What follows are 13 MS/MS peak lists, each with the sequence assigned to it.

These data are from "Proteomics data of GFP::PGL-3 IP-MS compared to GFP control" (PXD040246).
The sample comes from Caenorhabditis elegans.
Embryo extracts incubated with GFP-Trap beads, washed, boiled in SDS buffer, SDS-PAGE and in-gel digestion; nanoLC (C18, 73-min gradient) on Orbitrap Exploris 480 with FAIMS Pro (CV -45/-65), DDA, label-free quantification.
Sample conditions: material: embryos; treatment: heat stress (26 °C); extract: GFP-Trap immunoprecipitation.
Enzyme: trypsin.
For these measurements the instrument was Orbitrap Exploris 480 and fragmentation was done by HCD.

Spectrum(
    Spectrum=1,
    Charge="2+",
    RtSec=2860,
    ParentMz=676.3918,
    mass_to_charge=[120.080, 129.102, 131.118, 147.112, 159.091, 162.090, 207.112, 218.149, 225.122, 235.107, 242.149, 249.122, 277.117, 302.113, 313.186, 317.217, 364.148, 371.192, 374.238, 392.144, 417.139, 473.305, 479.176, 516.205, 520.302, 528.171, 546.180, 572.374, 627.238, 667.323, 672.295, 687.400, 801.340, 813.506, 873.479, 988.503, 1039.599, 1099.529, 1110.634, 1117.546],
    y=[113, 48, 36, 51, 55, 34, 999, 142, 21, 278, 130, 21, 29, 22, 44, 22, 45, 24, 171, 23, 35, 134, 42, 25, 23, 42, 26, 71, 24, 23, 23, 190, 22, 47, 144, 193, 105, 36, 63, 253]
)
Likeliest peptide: LQAPEPTEILLK [highly likely, 90%]
Mods: none; Monoisotopic mass: 1350.7759 Da; Precursor error: -5.0 ppm; Protein's organism: Caenorhabditis elegans
Labelled peaks: 129.102 is y1-H2O, 147.112 is y1, 225.122 is b2-NH3, 242.149 is b2, 313.186 is b3, 520.302 is y9^2, 813.506 is y7, 1039.599 is y9, 1110.634 is y10

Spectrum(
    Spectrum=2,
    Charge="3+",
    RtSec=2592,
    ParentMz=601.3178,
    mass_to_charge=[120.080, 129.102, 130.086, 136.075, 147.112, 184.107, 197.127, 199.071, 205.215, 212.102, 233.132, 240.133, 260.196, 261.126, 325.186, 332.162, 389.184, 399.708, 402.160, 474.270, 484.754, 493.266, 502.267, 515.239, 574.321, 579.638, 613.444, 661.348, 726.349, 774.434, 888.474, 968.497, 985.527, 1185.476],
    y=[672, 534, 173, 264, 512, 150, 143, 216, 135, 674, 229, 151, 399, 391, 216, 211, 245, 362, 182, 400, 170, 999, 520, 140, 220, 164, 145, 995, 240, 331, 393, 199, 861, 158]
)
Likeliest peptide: M(ox)LAGIVSEPNLSNAEIK [almost certain, 99%]
Mods: oxidation on M1; Monoisotopic mass: 1800.9292 Da; Precursor error: +1.3 ppm; Protein's organism: Caenorhabditis elegans
Labelled peaks: 129.102 is y1-H2O, 130.086 is y1-NH3, 147.112 is y1, 184.107 is internal-PN-CO, 197.127 is b2-CH4SO, 212.102 is internal-PN, 233.132 is a2, 260.196 is y2, 261.126 is b2, 325.186 is b4-CH4SO, 332.162 is b3, 389.184 is b4, 402.160 is internal-SNAE, 474.270 is a5, 484.754 is y9-NH3^2, 493.266 is y9^2, 502.267 is b5, 574.321 is y5, 661.348 is y6, 774.434 is y7, 888.474 is y8, 968.497 is y9-NH3, 985.527 is y9

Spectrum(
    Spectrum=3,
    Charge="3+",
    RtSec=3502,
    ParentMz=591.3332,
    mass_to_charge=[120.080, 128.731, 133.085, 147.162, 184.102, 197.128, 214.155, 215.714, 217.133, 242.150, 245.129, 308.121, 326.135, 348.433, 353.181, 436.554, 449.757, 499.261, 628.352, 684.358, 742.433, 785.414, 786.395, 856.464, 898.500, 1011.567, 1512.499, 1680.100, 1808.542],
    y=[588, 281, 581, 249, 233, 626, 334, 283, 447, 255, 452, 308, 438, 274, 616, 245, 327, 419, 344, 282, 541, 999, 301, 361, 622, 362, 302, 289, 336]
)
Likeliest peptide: QLQFPFLLTAEHISK [highly likely, 90%]
Mods: none; Monoisotopic mass: 1770.9669 Da; Precursor error: +6.2 ppm; Protein's organism: Caenorhabditis elegans
Labelled peaks: 120.080 is imm F, 214.155 is a2, 217.133 is internal-FP-CO, 242.150 is b2, 245.129 is internal-FP, 353.181 is b3-NH3, 449.757 is y8^2, 499.261 is b4-H2O, 628.352 is y11^2, 684.358 is y6, 785.414 is y7, 856.464 is b7-H2O, 898.500 is y8, 1011.567 is y9

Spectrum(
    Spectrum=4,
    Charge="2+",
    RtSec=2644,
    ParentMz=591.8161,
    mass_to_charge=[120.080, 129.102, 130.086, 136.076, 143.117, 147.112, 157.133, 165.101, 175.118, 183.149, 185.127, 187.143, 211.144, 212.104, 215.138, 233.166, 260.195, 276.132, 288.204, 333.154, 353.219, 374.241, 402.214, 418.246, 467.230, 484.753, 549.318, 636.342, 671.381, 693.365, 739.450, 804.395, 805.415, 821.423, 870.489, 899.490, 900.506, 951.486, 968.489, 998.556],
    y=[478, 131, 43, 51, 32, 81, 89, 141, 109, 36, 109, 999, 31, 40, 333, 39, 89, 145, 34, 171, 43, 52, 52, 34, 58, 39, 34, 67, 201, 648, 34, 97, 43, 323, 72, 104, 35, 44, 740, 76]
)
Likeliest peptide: TIFQGSNFLR [almost certain, 99%]
Mods: none; Monoisotopic mass: 1181.6193 Da; Precursor error: -1.4 ppm; Protein's organism: Caenorhabditis elegans
Labelled peaks: 120.080 is imm F, 175.118 is y1, 187.143 is a2, 215.138 is b2, 276.132 is internal-FQ, 288.204 is y2, 333.154 is internal-FQG, 402.214 is y7-H2O^2, 418.246 is y3-NH3, 484.753 is y8^2, 636.342 is y5, 693.365 is y6, 804.395 is y7-NH3, 821.423 is y7, 968.489 is y8

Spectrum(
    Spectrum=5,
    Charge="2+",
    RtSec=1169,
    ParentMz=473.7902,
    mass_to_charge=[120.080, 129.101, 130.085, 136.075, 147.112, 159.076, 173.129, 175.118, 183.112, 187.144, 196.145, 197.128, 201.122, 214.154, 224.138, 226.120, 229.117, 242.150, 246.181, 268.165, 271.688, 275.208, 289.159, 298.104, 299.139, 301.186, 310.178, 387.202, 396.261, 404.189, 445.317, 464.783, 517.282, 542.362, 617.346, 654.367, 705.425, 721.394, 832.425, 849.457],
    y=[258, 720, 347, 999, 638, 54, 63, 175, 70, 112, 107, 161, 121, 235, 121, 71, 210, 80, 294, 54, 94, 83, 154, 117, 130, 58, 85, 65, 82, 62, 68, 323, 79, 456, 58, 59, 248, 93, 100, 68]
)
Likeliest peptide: QLYPGLKK [almost certain, 98%]
Mods: none; Monoisotopic mass: 945.5648 Da; Precursor error: +1.2 ppm; Protein's organism: Caenorhabditis elegans
Labelled peaks: 129.101 is y1-H2O, 130.085 is y1-NH3, 136.075 is imm Y, 147.112 is y1, 214.154 is a2, 224.138 is b2-H2O, 242.150 is b2, 268.165 is internal-PGL, 271.688 is y5^2, 275.208 is y2, 387.202 is b3-H2O, 396.261 is internal-PGLK, 445.317 is y4, 464.783 is p-H2O^2, 542.362 is y5, 654.367 is b6-H2O, 705.425 is y6

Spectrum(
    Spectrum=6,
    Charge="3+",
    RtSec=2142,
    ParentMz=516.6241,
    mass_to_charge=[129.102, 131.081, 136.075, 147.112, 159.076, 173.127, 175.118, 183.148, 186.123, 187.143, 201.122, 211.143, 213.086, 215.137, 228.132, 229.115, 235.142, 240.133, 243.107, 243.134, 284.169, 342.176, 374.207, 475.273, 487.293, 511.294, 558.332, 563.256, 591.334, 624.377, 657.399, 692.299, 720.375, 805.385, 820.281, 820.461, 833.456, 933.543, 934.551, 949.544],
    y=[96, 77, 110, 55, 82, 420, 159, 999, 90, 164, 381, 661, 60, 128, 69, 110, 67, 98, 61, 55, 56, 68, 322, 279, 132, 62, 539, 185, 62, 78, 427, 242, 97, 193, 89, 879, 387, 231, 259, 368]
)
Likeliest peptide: GTVQNVPDIIQVHK [highly likely, 90%]
Mods: none; Monoisotopic mass: 1546.8467 Da; Precursor error: +2.4 ppm; Protein's organism: Caenorhabditis elegans
Labelled peaks: 129.102 is y1-H2O, 131.081 is a2, 147.112 is y1, 159.076 is b2, 240.133 is b3-H2O, 284.169 is y2, 475.273 is y8^2, 511.294 is y4, 624.377 is y5, 949.544 is y8

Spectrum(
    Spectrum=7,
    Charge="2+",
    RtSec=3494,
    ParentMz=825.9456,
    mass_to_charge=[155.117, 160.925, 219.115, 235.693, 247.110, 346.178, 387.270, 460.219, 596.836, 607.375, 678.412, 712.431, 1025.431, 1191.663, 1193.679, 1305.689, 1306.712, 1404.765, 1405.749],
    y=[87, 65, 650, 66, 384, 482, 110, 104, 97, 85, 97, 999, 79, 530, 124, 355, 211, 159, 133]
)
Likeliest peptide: M(ox)VVNPTDTVASFILK [highly likely, 90%]
Mods: oxidation on M1; Monoisotopic mass: 1649.8698 Da; Precursor error: +4.1 ppm; Protein's organism: Caenorhabditis elegans
Labelled peaks: 219.115 is a2, 247.110 is b2, 346.178 is b3, 460.219 is b4, 607.375 is y5, 678.412 is y6, 1191.663 is y11, 1305.689 is y12, 1404.765 is y13

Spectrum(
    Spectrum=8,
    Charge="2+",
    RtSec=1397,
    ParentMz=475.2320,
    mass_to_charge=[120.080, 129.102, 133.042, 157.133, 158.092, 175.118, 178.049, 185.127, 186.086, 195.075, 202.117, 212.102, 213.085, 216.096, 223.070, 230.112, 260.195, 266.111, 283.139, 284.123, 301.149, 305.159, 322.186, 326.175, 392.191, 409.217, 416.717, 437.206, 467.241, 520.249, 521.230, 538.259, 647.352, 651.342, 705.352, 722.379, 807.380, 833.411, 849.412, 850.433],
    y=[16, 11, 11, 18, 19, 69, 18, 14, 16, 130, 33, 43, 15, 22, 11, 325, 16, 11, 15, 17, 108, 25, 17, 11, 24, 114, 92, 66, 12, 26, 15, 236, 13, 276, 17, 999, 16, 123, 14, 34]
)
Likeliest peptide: AAC(cam)EMVIR [highly likely, 90%]
Mods: carbamidomethylation on C3; Monoisotopic mass: 948.4521 Da; Precursor error: -2.8 ppm; Protein's organism: Caenorhabditis elegans
Labelled peaks: 133.042 is imm C(cam), 158.092 is y1-NH3, 175.118 is y1, 647.352 is y5, 807.380 is y6

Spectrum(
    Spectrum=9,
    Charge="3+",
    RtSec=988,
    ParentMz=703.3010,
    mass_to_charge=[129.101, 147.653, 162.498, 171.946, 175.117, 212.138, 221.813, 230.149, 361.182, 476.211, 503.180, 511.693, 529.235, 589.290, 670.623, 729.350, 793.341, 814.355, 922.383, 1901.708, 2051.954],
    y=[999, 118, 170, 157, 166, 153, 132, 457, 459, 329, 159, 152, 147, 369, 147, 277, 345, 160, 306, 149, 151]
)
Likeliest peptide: TKPNPEM(ox)ENEEGM(ox)LDGER [highly likely, 90%]
Mods: oxidation on M7 and oxidation on M13; Monoisotopic mass: 2106.8834 Da; Precursor error: -1.1 ppm; Protein's organism: Caenorhabditis elegans
Labelled peaks: 175.117 is y1, 212.138 is b2-H2O, 230.149 is b2, 361.182 is y3, 476.211 is y4, 503.180 is internal-PEM(ox)E, 529.235 is b9^2, 589.290 is y5, 729.350 is y7-CH4SO, 793.341 is y7, 922.383 is y8

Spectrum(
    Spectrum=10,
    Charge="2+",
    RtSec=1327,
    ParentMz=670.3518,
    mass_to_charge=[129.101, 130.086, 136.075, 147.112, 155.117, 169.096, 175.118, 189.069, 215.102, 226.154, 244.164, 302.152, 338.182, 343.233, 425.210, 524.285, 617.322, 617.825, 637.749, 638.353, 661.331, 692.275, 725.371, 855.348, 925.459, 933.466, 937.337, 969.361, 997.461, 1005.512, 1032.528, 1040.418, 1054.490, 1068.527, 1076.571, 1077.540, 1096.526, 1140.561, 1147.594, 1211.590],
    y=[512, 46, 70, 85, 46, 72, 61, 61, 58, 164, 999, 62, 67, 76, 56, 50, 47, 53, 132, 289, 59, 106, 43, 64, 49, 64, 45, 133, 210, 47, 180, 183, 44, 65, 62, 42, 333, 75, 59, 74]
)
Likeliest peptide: KAASM(ox)LYSEVPK [highly likely, 90%]
Mods: oxidation on M5; Monoisotopic mass: 1338.6853 Da; Precursor error: +2.8 ppm; Protein's organism: Caenorhabditis elegans
Labelled peaks: 129.101 is y1-H2O, 130.086 is y1-NH3, 136.075 is imm Y, 147.112 is y1, 226.154 is y2-H2O, 244.164 is y2, 343.233 is y3, 933.466 is b9-CH4SO, 997.461 is b9, 1032.528 is b10-CH4SO, 1068.527 is a10, 1096.526 is b10, 1140.561 is y10, 1147.594 is y11-CH4SO, 1211.590 is y11

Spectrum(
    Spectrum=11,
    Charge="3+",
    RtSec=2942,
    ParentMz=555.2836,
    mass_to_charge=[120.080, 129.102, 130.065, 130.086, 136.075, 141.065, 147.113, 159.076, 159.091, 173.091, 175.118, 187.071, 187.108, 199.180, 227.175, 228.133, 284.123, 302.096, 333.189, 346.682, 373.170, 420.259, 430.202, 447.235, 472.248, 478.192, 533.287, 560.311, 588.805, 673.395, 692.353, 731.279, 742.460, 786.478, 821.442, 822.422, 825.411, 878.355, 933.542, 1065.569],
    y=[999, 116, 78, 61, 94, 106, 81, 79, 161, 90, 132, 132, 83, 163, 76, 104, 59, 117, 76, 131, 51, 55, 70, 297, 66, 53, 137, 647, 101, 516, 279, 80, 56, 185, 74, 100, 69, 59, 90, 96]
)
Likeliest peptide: ADDVDSQFLLLNSAR [almost certain, 99%]
Mods: none; Monoisotopic mass: 1662.8213 Da; Precursor error: +4.6 ppm
Labelled peaks: 120.080 is imm F, 159.076 is a2, 175.118 is y1, 187.071 is b2, 199.180 is internal-LL-CO, 227.175 is internal-LL, 228.133 is internal-LN, 302.096 is b3, 333.189 is y3, 430.202 is y4-NH3, 478.192 is internal-DSQF, 560.311 is y5, 673.395 is y6, 731.279 is b7, 786.478 is y7, 878.355 is b8, 933.542 is y8

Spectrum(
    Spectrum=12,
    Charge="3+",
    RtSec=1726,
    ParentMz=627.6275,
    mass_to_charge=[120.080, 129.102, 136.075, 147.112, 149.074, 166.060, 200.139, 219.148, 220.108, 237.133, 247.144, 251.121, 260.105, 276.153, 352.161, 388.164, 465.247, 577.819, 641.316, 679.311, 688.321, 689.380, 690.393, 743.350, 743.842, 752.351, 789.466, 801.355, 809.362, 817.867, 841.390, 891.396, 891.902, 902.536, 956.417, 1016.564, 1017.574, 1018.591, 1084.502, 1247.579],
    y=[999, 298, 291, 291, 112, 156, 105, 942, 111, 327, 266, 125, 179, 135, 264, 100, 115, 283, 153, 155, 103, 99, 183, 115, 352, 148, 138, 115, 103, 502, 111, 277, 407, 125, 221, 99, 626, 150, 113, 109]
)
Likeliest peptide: VFMQQYKDAETTYEK [almost certain, 99%]
Mods: none; Monoisotopic mass: 1879.8662 Da; Precursor error: -2.9 ppm
Labelled peaks: 120.080 is imm F, 129.102 is y1-H2O, 136.075 is imm Y, 147.112 is y1, 219.148 is a2, 247.144 is b2, 260.105 is internal-MQ, 276.153 is y2, 388.164 is internal-MQQ, 641.316 is y5, 679.311 is y11-H2O^2, 688.321 is y11^2, 743.350 is y12-H2O^2, 743.842 is y12-NH3^2, 752.351 is y12^2, 809.362 is y13-NH3^2, 817.867 is y13^2, 841.390 is y7, 891.396 is y14^2, 891.902 is y14^2 isotope, 956.417 is y8, 1084.502 is y9, 1247.579 is y10

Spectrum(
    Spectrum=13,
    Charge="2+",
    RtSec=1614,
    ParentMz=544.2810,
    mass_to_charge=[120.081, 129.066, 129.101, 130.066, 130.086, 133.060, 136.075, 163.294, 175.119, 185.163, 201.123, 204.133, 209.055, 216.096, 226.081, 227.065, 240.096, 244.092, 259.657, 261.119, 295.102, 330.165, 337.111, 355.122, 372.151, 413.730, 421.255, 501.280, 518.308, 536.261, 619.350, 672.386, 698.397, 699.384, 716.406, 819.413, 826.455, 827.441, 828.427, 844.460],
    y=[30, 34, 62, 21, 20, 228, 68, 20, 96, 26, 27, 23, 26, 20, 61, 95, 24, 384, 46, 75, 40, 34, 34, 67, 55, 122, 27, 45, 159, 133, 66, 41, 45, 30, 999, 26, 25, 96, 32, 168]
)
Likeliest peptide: DQQPTPFVR [almost certain, 99%]
Mods: none; Monoisotopic mass: 1086.5458 Da; Precursor error: +1.5 ppm; Protein's organism: Caenorhabditis elegans
Labelled peaks: 120.081 is imm F, 175.119 is y1, 216.096 is a2, 226.081 is b2-H2O, 227.065 is b2-NH3, 244.092 is b2, 259.657 is y4^2, 355.122 is b3-NH3, 372.151 is b3, 413.730 is y7-H2O^2, 421.255 is y3, 501.280 is y4-NH3, 518.308 is y4, 619.350 is y5, 698.397 is y6-H2O, 699.384 is y6-NH3, 716.406 is y6, 826.455 is y7-H2O, 827.441 is y7-NH3, 844.460 is y7